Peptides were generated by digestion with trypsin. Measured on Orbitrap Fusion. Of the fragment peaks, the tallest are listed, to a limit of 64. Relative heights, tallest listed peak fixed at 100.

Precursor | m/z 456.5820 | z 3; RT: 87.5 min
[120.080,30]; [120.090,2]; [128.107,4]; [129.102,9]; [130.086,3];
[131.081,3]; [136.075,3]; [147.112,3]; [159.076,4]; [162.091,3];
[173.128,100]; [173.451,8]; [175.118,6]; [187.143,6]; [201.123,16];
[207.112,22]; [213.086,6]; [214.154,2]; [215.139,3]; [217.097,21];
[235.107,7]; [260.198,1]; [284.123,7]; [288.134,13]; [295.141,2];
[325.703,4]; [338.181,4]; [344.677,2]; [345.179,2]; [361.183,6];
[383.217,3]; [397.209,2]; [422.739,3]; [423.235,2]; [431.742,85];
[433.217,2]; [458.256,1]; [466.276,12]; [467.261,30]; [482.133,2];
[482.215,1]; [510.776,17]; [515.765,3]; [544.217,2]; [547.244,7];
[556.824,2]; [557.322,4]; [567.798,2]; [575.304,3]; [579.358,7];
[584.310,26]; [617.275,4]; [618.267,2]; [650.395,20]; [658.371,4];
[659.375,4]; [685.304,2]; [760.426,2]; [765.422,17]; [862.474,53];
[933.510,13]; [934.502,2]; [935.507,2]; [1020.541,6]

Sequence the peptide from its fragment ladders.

Taking the precursor at m/z 456.5820 with its charge of 3+, we get a neutral mass of 1366.724 Da.

y ladder as read from the C-terminus, with water plus a proton (19.018) as the base:
y1 175.118: +156.100 = R
y2 338.181: +163.063 = Y
y3 466.276: +128.095 = K
y4 579.358: +113.082 = L/I
y5 650.395: +71.037 = A
y6 765.422: +115.027 = D
y7 862.474: +97.052 = P
y8 933.510: +71.036 = A
y9 1020.541: +87.031 = S
MH+ - last y ion: 347.19 = a stretch of undetermined residues

That gives [347.19 Da]SAPDALKYR; these steps do not settle the rest. Read L as L or I.

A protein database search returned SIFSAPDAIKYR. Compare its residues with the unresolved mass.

SIF accounts for the 347.19 gap (calc. 347.185).
Total: 1366.725 Da calculated, 1366.724 Da from the precursor.

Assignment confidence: high
Ions assigned: 120.080 = Imm-F; 131.081 = int. SA-28; 136.075 = Imm-Y; 159.076 = int. SA; 173.128 = a2; 175.118 = y1; 201.123 = b2; 207.112 = int. FS-28; 213.086 = int. PD; 217.097 = int. FS-18; 235.107 = int. FS; 284.123 = int. APD; 325.703 = y5^2; 338.181 = y2; 383.217 = y6^2; 397.209 = int. PDAI; 422.739 = y7-18^2; 431.742 = y7^2; 458.256 = y8-18^2; 466.276 = y3; 467.261 = y8^2; 510.776 = y9^2; 575.304 = y10-18^2; 579.358 = y4; 584.310 = y10^2; 650.395 = y5; 765.422 = y6; 862.474 = y7; 933.510 = y8; 1020.541 = y9